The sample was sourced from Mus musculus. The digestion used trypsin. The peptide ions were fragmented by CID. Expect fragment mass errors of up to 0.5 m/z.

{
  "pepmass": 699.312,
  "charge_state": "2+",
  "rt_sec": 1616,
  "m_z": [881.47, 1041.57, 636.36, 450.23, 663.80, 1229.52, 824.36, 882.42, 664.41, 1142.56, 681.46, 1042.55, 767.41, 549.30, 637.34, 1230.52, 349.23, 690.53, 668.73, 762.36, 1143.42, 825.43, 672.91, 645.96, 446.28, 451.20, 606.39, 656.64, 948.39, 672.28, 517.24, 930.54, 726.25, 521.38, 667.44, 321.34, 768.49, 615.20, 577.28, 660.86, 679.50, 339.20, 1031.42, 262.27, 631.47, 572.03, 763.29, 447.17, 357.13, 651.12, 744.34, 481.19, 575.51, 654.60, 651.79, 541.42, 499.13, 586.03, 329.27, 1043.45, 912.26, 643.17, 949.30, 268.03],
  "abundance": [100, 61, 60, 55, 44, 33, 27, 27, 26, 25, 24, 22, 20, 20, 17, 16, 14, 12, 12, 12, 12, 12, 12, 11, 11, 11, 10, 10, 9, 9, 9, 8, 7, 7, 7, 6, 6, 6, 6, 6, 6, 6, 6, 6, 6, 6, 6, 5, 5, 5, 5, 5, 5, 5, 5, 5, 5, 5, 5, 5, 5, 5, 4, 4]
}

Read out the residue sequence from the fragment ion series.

From precursor m/z 699.312 and charge 2+, the neutral mass comes to 1396.609 Da.

y series, read from the C-terminus, beginning at water plus a proton (19.018):
y2 262.27: +243.25 = a gap, perhaps D + K/Q, or E + N, or G + W, or R + S
y3 349.23: +86.96 = S
y4 450.23: +101.00 = T
y5 549.30: +99.07 = V
y6 636.36: +87.06 = S
y7 767.41: +131.05 = M
y8 824.36: +56.95 = G
y9 881.47: +57.11 = G
y10 1041.57: +160.10 = C(+57.02)
y11 1142.56: +100.99 = T
y12 1229.52: +86.96 = S
From the last y ion to the intact peptide (MH+): 168.10 = a gap, perhaps A + P

Stepping through the b ions from the N-terminus, beginning from a proton (1.007):
b ion 357.13: +356.12 = unidentified residues
b ion 517.24: +160.11 = C(+57.02)
b ion 762.36: +245.12 = a gap, perhaps M + N
b ion 948.39: +186.03 = a gap, perhaps W, or A + D, or E + G, or S + V

Putting the steps together: {168.10}STC(+57.02)GGMSVTS{243.25}. This is not a full sequence.

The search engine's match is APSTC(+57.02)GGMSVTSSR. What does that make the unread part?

AP weighs 168.090, for the gap of 168.10.
SR weighs 243.133, for the gap of 243.25.
Peptide mass: 1396.607 Da (calculated).

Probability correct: 0.99
Fragment matches:
y9: 881.47
y10: 1041.57
y6: 636.36
y4: 450.23
y13(2+): 663.80
y12: 1229.52
y8: 824.36
y9 M+1: 882.42
y11: 1142.56
y10 M+1: 1042.55
y7: 767.41
y5: 549.30
y6 M+1: 637.34
y12 M+1: 1230.52
y3: 349.23
prec-H2O(2+): 690.53
b8: 762.36
y11 M+1: 1143.42
y8 M+1: 825.43
y4 M+1: 451.20
y12-H2O(2+): 606.39
b10: 948.39
b5: 517.24
y10(2+): 521.38
y7 M+1: 768.49
b4-H2O: 339.20
b11-H2O: 1031.42
y2: 262.27
y11(2+): 572.03
b8 M+1: 763.29
b4: 357.13
b8-H2O: 744.34
b5-H2O: 499.13
a4: 329.27
b10 M+1: 949.30